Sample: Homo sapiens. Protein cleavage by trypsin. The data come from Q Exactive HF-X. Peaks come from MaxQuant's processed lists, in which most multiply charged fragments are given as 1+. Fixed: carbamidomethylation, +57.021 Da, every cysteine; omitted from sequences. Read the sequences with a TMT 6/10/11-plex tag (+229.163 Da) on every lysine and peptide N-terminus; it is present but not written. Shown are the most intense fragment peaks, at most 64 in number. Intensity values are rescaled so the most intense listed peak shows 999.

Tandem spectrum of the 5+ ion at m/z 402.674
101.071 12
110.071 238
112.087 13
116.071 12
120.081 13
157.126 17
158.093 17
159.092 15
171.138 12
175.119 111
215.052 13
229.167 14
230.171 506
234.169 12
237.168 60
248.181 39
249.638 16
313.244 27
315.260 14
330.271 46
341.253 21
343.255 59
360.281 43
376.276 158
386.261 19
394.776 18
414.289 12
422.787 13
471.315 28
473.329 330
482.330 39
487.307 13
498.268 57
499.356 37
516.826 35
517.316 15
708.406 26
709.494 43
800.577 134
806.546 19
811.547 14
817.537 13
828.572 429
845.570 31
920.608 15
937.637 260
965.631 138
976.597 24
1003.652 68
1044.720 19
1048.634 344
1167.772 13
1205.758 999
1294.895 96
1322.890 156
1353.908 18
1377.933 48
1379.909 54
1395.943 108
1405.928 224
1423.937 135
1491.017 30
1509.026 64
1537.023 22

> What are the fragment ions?
  376.276 y1
  473.329 y2
  237.168 y2²⁺
  1044.720 y5
  343.255 b1
  471.315 b2
  828.572 b3
  965.631 b4
  1322.890 b5
  1423.937 b6
  1537.023 b7
  817.537 b8²⁺
  811.547 b3-NH3
  1405.928 b6-H2O
  315.260 a1
  800.577 a3
  937.637 a4
  1294.895 a5
  1395.943 a6
  1509.026 a7
  101.071 immonium Q
  110.071 immonium H
  230.171 tag ion

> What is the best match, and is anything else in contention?
1. IQKHKTLPK: 0.99

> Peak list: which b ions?
b1, b2, b3, b4, b5, b6, b7 and b8.

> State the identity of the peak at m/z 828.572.
The ion observed at m/z 828.572 is b3. It represents the first 3 residues (IQK), charge 1+.

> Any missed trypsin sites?
The chain stayed uncut after K3 and K5, which makes 2.